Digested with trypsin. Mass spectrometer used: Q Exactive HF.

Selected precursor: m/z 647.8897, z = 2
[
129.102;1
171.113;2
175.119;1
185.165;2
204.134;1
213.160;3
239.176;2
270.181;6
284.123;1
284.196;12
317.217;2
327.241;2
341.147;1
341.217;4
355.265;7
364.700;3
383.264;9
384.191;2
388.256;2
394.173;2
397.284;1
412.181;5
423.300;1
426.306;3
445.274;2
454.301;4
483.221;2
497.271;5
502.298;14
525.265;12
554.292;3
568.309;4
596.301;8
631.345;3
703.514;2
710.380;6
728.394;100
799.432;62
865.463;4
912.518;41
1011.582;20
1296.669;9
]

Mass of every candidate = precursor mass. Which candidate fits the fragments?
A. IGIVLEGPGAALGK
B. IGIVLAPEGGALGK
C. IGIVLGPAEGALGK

B
Matched fragment ions of the b and y series: 9 for A, 14 for B and 10 for C.

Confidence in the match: 99%
Annotation: [(728.394, "y8"), (799.432, "y9"), (912.518, "y10"), (1011.582, "y11"), (502.298, "y6"), (284.196, "b3"), (525.265, "int PEGGAL"), (383.264, "b4"), (270.181, "int GIV"), (710.380, "y8-H2O"), (412.181, "int PEGGA"), (631.345, "y7"), (213.160, "int IV"), (364.700, "y8^2+"), (317.217, "y3"), (185.165, "int IV-CO"), (388.256, "y4"), (171.113, "b2"), (445.274, "y5"), (284.123, "int PEG"), (204.134, "y2"), (397.284, "int IVLA"), (341.147, "int PEGG"), (129.102, "y1-H2O")]